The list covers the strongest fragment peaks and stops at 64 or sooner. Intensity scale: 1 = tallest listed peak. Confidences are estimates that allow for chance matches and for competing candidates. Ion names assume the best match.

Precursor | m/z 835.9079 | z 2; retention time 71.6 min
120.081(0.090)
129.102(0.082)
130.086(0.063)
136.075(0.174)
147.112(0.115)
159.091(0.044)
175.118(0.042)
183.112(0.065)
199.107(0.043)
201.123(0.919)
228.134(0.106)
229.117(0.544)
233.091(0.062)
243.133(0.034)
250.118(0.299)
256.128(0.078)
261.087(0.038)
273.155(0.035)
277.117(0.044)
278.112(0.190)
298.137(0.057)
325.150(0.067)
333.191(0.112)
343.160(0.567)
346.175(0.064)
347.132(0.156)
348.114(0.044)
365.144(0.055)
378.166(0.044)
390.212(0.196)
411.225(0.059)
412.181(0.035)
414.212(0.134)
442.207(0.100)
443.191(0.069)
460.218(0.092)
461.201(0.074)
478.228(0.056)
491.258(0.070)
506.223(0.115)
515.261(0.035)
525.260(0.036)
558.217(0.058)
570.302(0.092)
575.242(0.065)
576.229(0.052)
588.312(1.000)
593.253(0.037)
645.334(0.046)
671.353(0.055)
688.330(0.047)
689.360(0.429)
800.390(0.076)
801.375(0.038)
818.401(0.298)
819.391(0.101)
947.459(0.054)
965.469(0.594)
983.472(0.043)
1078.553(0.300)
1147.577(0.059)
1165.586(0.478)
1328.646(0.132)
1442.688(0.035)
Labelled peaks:
m/z 147.112: y1
m/z 333.191: y2
m/z 390.212: y3
m/z 491.258: y4
m/z 588.312: y5
m/z 689.360: y6
m/z 818.401: y7
m/z 965.469: y8
m/z 1078.553: y9
m/z 1165.586: y10
m/z 1328.646: y11
m/z 1442.688: y12
m/z 229.117: b2
m/z 343.160: b3
m/z 506.223: b4
m/z 593.253: b5
m/z 129.102: y1-18
m/z 130.086: y1-17
m/z 570.302: y5-18
m/z 671.353: y6-18
m/z 800.390: y7-18
m/z 801.375: y7-17
m/z 947.459: y8-18
m/z 1147.577: y10-18
m/z 325.150: b3-18
m/z 575.242: b5-18
m/z 576.229: b5-17
m/z 688.330: b6-18
m/z 201.123: a2
m/z 478.228: a4
m/z 199.107: int. TP
m/z 228.134: int. LN
m/z 250.118: int. NY-28
m/z 256.128: int. PTG
m/z 277.117: int. FE
m/z 278.112: int. NY
m/z 347.132: int. NYS-18
m/z 365.144: int. NYS
m/z 378.166: int. FET
m/z 442.207: int. PTGW
m/z 120.081: immonium F
m/z 136.075: immonium Y
m/z 159.091: immonium W
Possible sequences: {"DLNYSLFETPTGWK": "very high"}
Mods: none
Calculated mass: 1669.7988 Da
Precursor error: +1.5 ppm
Backbone bonds with an ion: 12 of 13
Source protein: UDP-Glucose-Pyrophosphorylase/Phosphoglucomutase (UGP/PGM, B7GE51)
Taxon: Phaeodactylum tricornutum
Precursor neutral mass: 1669.801 Da
Residues whose order the peaks leave open: D1-L2

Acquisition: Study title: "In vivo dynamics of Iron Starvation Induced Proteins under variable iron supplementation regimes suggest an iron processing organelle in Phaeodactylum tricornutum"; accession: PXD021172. Sample source (organism): Phaeodactylum tricornutum. Sample details: material: cells. The protease here was trypsin. Spectra were acquired on Q Exactive Plus.